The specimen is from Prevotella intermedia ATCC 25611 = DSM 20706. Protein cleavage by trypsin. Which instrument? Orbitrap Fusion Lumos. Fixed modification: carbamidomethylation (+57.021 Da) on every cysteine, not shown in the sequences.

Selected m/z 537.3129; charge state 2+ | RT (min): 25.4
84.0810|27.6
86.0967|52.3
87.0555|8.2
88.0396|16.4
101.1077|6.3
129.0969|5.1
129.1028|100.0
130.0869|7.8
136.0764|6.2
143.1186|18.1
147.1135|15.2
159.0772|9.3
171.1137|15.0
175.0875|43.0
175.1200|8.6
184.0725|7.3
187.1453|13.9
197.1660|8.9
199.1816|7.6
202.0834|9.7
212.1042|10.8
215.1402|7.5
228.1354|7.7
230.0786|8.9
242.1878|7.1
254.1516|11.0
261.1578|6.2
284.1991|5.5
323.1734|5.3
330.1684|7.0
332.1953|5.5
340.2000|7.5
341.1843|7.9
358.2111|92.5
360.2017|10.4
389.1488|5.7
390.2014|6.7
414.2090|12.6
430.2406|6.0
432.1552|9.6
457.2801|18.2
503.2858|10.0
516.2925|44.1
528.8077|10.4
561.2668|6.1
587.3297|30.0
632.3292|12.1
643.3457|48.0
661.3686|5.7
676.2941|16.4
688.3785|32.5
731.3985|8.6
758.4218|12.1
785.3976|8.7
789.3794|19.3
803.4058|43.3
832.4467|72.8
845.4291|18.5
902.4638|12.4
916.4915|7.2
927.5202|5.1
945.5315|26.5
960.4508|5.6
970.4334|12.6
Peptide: KITVELQDK
How sure: 0.99
Alternative assignments: none
Modified residues: none; Chemical formula: C47H84N12O16; Calculated mass: 1072.6128 Da; Intensity explained: 35%; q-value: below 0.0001; Order not fixed by the main ion series: Q7-D8
Ions assigned: [(84.0810, "immonium K-NH3"), (86.0967, "immonium L/I"), (88.0396, "immonium D"), (101.1077, "a1"), (129.1028, "y1-H2O"), (130.0869, "y1-NH3"), (147.1135, "y1"), (242.1878, "b2"), (330.1684, "int. TVE"), (390.2014, "y3"), (503.2858, "y4"), (528.8077, "prec-NH3^2"), (632.3292, "y5"), (731.3985, "y6"), (832.4467, "y7"), (927.5202, "b8"), (945.5315, "y8")]